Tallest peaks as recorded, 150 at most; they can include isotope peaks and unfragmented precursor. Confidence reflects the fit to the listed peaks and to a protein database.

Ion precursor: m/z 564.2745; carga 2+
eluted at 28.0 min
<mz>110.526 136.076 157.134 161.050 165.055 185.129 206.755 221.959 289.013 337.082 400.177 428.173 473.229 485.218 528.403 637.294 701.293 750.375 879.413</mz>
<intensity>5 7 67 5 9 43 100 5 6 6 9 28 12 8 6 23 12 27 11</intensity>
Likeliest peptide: ALEITDYM[Oxidation]R
Estimated probability: 90%
Modified residues: oxidation on M8
Share of listed intensity explained: 48%
Bonds covered: 3 of 8
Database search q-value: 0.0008
Source protein: Fructose-1,6-bisphosphate aldolase/phosphatase (fbp, Q8U359)
Location: 332-340
Residues the ladder does not order: A1-L2, E3-I4, T5-D6, Y7-R9
Annotated peaks: 136.076 (imm Y), 157.134 (a(2)), 185.129 (b(2)), 485.218 (y(3)), 637.294 (y(5)-CH4SO), 701.293 (y(5)), 750.375 (y(6)-CH4SO)

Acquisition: Sample source (organism): Pyrococcus furiosus. Experimental condition: strain: HisOnly; material: His-tag affinity eluate from cell lysate; genotype: plasmid expressing 6xHis-tag only; treatment: pulldown bait: His-tag only (control); time: 12 hours growth; medium: half-strength SME with yeast extract, peptone, pyruvate; setting: 95 °C, anaerobic. The protein sample was treated with trypsin for digestion. What were the spectra measured on? Q Exactive HF.